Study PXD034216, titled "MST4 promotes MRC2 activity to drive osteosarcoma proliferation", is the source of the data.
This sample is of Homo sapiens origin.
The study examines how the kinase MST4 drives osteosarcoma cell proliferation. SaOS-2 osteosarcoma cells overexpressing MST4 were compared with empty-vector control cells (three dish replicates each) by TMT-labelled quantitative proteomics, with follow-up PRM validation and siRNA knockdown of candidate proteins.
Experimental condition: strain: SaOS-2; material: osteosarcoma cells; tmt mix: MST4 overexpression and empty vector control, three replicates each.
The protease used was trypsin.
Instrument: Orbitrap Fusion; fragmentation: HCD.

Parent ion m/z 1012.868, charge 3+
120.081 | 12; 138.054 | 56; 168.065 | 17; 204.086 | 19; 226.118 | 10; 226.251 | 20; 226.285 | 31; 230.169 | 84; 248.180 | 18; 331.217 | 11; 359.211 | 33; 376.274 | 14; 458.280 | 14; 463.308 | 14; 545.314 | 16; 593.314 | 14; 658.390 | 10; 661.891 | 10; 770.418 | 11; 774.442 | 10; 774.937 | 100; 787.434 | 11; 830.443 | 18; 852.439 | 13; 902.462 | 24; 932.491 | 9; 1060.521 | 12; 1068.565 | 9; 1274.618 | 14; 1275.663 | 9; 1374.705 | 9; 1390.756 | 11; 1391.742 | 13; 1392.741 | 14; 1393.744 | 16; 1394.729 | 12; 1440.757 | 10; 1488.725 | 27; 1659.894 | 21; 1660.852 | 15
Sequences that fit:
#1 (+229.16)-EVSIEDTGVDVDPEK(+229.16)LEMESK(+229.16) [secure, 99%]
Chemical formula: C122[13C]12H221N26[15N]3O47S | Calculated monoisotopic mass: 3035.5829 Da | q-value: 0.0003 | From protein: Cytoskeleton-associated protein 2 (CKAP2, Q8WWK9) | Residues: 532-552
Fragment annotation: 230.169 (intact tag), 331.217 (a(1)), 359.211 (b(1)), 376.274 (y(1)), 458.280 (b(2)), 463.308 (y(2)), 545.314 (b(3)), 658.390 (b(4)), 661.891 (y(7)²⁺), 774.937 (y(9)²⁺), 787.434 (b(5)), 852.439 (y(5)), 902.462 (b(6)), 1060.521 (b(8)), 1274.618 (b(10)), 1488.725 (b(12))